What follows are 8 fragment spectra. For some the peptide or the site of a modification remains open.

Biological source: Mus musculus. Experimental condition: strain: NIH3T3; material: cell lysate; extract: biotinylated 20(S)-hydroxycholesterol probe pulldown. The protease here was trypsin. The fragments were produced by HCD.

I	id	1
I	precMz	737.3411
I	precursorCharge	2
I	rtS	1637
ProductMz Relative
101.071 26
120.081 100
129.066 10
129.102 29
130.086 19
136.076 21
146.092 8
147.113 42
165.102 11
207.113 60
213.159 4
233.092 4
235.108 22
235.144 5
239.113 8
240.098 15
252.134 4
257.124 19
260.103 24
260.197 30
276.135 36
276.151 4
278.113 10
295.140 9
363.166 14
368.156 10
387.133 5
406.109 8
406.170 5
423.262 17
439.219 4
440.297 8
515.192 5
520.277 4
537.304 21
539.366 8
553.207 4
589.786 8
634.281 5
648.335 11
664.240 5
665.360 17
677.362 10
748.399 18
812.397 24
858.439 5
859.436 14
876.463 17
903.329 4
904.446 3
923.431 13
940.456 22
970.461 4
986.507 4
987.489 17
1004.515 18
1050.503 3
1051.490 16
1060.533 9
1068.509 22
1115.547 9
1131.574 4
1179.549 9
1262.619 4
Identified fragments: {"101.071": "immonium Q", "120.081": "immonium F", "129.102": "y1-H2O", "130.086": "y1-NH3", "136.076": "immonium Y", "147.113": "y1", "257.124": "int QQ", "260.103": "b2-H2O", "260.197": "y2", "276.135": "int FQ", "278.113": "b2", "406.170": "b3", "423.262": "y3", "520.277": "y4-NH3", "537.304": "y4", "553.207": "int M[+15.9949]QNY", "648.335": "y5-NH3", "665.360": "y5", "748.399": "y6-CH4SO", "812.397": "y6", "876.463": "y7-CH4SO", "923.431": "y7-NH3", "940.456": "y7", "1004.515": "y8-CH4SO", "1051.490": "y8-NH3", "1068.509": "y8", "1179.549": "y9-NH3"}
Candidate: [+43.0058]-SFQQQM[+15.9949]QNYLK, 90%

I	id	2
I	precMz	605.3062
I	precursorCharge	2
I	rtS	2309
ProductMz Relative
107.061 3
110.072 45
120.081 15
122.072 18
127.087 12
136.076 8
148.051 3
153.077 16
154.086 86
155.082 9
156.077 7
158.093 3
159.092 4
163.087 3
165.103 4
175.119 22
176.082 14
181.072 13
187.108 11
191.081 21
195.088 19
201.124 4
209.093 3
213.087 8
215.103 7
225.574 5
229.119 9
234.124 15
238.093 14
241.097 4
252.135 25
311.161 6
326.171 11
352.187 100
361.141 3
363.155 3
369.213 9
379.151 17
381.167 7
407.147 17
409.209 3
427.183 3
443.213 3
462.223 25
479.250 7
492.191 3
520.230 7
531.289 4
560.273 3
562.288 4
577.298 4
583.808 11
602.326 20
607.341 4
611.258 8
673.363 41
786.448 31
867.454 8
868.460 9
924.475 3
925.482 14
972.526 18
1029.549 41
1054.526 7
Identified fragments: {"110.072": "immonium H", "153.077": "a1", "158.093": "y1-NH3", "159.092": "immonium W", "175.119": "y1", "181.072": "b1", "238.093": "b2", "531.289": "y4", "602.326": "y5", "673.363": "y6", "786.448": "y7", "972.526": "y8", "1029.549": "y9"}
Candidate: [+43.0058]-HGWLAALQDR, 90%

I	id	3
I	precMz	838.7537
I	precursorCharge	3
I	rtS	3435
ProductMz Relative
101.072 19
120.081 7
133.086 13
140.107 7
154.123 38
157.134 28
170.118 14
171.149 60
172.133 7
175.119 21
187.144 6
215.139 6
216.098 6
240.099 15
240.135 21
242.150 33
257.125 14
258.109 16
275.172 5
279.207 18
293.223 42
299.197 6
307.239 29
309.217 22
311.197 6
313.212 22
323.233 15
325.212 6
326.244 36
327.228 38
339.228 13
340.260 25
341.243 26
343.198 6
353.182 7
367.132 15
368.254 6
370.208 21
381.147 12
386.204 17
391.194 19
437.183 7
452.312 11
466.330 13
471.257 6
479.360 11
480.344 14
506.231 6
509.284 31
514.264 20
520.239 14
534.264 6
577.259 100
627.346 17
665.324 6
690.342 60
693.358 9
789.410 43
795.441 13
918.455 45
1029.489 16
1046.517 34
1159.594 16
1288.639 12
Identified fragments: -
Candidate: unassigned

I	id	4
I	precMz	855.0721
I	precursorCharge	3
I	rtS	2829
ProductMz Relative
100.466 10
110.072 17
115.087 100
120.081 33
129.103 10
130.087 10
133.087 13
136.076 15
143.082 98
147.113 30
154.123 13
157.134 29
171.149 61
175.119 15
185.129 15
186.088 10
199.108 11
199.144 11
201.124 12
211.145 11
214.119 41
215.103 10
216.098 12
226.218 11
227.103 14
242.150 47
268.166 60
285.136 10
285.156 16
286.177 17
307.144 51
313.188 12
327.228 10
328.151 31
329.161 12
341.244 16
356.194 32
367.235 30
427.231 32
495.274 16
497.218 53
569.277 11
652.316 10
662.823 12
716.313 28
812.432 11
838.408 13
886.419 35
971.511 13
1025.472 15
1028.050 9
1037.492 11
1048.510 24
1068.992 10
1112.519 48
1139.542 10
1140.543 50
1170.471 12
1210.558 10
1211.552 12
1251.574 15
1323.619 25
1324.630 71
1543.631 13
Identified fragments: {"110.072": "immonium H", "115.087": "a1", "120.081": "immonium F", "129.103": "y1-H2O", "130.087": "y1-NH3", "136.076": "immonium Y", "143.082": "b1", "147.113": "y1", "186.088": "int NA", "199.108": "int PE-CO", "211.145": "int PI", "214.119": "int VN", "227.103": "int PE", "242.150": "b2", "285.136": "int FH", "285.156": "int VNA", "307.144": "y2", "356.194": "b3", "427.231": "b4", "495.274": "int PIFH", "569.277": "y4", "652.316": "y5-CH4SO", "716.313": "y5", "886.419": "y7", "1048.510": "y9-CH4SO", "1068.992": "y18²⁺", "1112.519": "y9", "1543.631": "y13"}
Candidate: [+43.0058]-VVNAPIFHVNSDDPEAVM[+15.9949]YVC[+57.0215]K, 90%

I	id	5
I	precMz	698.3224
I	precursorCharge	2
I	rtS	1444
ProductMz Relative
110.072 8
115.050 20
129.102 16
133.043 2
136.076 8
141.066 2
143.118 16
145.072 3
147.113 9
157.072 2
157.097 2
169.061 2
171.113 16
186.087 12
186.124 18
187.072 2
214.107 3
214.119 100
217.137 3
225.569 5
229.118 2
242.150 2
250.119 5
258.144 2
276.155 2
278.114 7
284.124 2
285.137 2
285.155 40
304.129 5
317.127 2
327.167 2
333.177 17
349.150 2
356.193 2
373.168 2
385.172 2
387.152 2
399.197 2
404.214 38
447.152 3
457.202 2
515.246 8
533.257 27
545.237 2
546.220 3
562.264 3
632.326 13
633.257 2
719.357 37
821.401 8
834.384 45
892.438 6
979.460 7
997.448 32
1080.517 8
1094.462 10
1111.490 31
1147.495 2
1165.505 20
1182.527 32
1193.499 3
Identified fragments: {"115.050": "b1", "129.102": "y1-H2O", "136.076": "immonium Y", "143.118": "int VA-CO", "147.113": "y1", "169.061": "int GE-H2O", "171.113": "int VA", "186.087": "int AN", "186.124": "a2", "187.072": "int GE", "214.119": "b2", "229.118": "int VE", "250.119": "int NY-CO", "258.144": "y2-H2O", "276.155": "y2", "278.114": "int NY", "285.155": "b3", "333.177": "y3", "349.150": "int ANY", "387.152": "int EAGE", "399.197": "b4", "404.214": "y4", "515.246": "y5-H2O", "533.257": "y5", "545.237": "b5-NH3", "562.264": "b5", "632.326": "y6", "719.357": "y7", "834.384": "y8", "997.448": "y9", "1094.462": "y10-NH3", "1111.490": "y10", "1165.505": "y11-NH3", "1182.527": "y11"}
Candidate: [+43.0058]-AVANYDSVEAGEK, 90%

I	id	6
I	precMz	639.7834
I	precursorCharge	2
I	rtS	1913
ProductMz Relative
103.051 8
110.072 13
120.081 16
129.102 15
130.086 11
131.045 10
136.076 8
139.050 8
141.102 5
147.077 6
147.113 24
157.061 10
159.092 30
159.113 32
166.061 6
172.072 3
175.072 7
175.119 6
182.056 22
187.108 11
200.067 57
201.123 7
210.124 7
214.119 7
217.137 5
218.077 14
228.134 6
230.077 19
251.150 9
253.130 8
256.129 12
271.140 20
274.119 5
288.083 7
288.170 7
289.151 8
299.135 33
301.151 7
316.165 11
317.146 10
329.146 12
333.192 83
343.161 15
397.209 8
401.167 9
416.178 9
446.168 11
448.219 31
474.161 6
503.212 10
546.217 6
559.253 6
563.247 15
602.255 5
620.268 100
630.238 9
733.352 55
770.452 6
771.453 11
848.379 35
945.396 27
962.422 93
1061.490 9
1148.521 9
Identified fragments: {"103.051": "a1", "129.102": "y1-H2O", "130.086": "y1-NH3", "131.045": "b1", "147.113": "y1", "159.092": "immonium W", "159.113": "int SV-CO", "187.108": "int SV", "200.067": "b2-H2O", "214.119": "int VN", "218.077": "b2", "230.077": "int ND", "288.083": "int GDD", "289.151": "a3", "299.135": "b3-H2O", "301.151": "int SVN", "316.165": "y2-NH3", "317.146": "b3", "329.146": "int VND", "333.192": "y2", "343.161": "int NDI", "401.167": "int DIGD", "416.178": "y7-NH3²⁺", "448.219": "y3", "474.161": "int GDDW", "546.217": "b5", "563.247": "y4", "602.255": "y5-H2O", "620.268": "y5", "733.352": "y6", "848.379": "y7", "945.396": "y8-NH3", "962.422": "y8", "1061.490": "y9", "1148.521": "y10"}
Candidate: [+43.0058]-SSVNDIGDDWK, 90%

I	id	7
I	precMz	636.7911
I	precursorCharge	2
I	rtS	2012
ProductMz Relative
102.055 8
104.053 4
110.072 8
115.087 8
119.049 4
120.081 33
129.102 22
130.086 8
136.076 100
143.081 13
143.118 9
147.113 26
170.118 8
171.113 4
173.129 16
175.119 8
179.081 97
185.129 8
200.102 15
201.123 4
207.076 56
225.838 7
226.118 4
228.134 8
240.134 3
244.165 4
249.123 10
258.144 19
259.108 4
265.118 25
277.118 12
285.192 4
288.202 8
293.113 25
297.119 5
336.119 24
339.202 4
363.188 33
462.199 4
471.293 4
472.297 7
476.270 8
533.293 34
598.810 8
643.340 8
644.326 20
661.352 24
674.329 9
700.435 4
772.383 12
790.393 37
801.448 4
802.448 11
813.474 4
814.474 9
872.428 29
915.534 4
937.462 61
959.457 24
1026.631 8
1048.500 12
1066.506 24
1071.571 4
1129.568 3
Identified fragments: {"102.055": "immonium E", "120.081": "immonium F", "129.102": "y1-H2O", "130.086": "y1-NH3", "136.076": "immonium Y", "143.118": "int GL-CO", "147.113": "y1", "171.113": "int GL", "173.129": "int LS-CO", "179.081": "a1", "201.123": "int LS", "207.076": "b1", "249.123": "int EF-CO", "258.144": "y2-H2O", "259.108": "int EF-H2O", "277.118": "int EF", "336.119": "b2", "363.188": "y3", "462.199": "int FEQG", "476.270": "y4", "533.293": "y5", "643.340": "y6-H2O", "644.326": "y6-NH3", "661.352": "y6", "772.383": "y7-H2O", "790.393": "y7", "937.462": "y8", "1048.500": "y9-H2O", "1066.506": "y9"}
Candidate: [+43.0058]-YEFEQGLSEK, 85%

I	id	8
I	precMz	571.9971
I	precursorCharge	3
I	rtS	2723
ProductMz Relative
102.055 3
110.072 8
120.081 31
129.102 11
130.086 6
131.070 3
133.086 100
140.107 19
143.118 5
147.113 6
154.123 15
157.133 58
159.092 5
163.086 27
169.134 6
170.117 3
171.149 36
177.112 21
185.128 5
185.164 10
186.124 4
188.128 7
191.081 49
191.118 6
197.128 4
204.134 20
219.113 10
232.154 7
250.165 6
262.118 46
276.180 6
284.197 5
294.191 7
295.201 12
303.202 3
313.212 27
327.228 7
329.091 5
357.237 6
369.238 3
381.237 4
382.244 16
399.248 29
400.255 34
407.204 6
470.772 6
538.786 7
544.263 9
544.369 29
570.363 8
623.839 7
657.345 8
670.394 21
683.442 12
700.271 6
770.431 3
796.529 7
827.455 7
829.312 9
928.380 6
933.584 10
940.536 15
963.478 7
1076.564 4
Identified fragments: {"110.072": "immonium H", "120.081": "immonium F", "129.102": "y1-H2O", "130.086": "y1-NH3", "147.113": "y1", "163.086": "a1", "186.124": "y2-H2O", "191.081": "b1", "204.134": "y2", "262.118": "b2", "284.197": "int ILG", "303.202": "y3", "382.244": "y4-H2O", "400.255": "y4", "407.204": "int PTAH", "544.263": "int PTAHH", "570.363": "y6", "657.345": "int PTAHHI", "670.394": "y13²⁺", "683.442": "y7", "796.529": "y8", "933.584": "y9"}
Candidate: [+43.0058]-FALPTAHHILGLPVGK, 90%